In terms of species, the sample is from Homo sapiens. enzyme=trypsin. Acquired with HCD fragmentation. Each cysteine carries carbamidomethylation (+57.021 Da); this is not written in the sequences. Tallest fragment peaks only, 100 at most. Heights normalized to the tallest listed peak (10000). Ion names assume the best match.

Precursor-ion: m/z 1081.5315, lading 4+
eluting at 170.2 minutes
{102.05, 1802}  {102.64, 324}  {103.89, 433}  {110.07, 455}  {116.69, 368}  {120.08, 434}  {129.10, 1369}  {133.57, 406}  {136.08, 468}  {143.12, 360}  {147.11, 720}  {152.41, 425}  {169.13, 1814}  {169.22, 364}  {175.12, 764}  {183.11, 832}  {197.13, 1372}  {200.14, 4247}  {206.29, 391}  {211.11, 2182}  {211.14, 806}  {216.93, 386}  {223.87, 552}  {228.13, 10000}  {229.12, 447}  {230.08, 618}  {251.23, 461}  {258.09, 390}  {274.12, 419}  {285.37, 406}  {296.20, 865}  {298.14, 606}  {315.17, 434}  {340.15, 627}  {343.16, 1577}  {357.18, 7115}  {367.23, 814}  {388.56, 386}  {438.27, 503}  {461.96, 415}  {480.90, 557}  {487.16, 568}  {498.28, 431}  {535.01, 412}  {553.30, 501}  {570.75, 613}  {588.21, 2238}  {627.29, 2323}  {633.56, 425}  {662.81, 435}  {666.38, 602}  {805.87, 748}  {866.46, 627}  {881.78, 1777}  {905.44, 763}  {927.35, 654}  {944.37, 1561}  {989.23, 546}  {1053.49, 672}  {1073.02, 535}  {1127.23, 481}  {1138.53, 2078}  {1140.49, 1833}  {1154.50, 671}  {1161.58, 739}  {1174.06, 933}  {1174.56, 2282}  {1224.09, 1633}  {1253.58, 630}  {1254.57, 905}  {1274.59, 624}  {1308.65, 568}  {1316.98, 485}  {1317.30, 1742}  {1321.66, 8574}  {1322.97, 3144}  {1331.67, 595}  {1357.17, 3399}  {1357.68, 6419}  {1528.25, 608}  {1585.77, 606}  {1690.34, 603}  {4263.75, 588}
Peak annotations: 175.12 [y1 +R] | 1274.59 [y10] | 1053.49 [y17(2+)] | 1138.53 [y19(2+) +GI] | 1174.06 [y20(2+) +A] | 1321.66 [y23(2+) +PVV] | 1357.17 [y24(2+) +A] | 1528.25 [y27(2+) +DNI] | 228.13 [b2 +NL] | 357.18 [b3 +E] | 944.37 [b8] | 1154.50 [b10 +PI] | 211.11 [b2-NH3] | 340.15 [b3-NH3] | 927.35 [b8-NH3] | 200.14 [a2] | 169.13 [int PV-CO] | 197.13 [int PV] | 211.14 [int PI] | 229.12 [int ID] | 230.08 [int DN] | 258.09 [int PC] | 296.20 [int PVV] | 343.16 [int IDN] | 367.23 [int APVV] | 553.30 [int PIIDN] | 588.21 [int PCDNT] | 666.38 [int PIIDNI] | 102.05 [Imm-E] | 136.08 [Imm-Y] | 1174.56 [y20(2+) iso1] | 1357.68 [y24(2+) iso1]
Peptide call: NLEPCDNTPIIDNIAPVVAGISTEEKEKYDEEISSLYR isolated at M+1, probability 90%
Theoretical neutral mass: 4321.0948 Da | Matched intensity: 65% | Bond coverage: 12 of 37 | Organism: Homo sapiens | Neutral mass: 4322.097 Da (M+1 peak) | Order taken from the database: N1-L2, P4-T8, P9-I10, D12-I14, P16-V18, G20-I21, S22-K28, Y29-Y37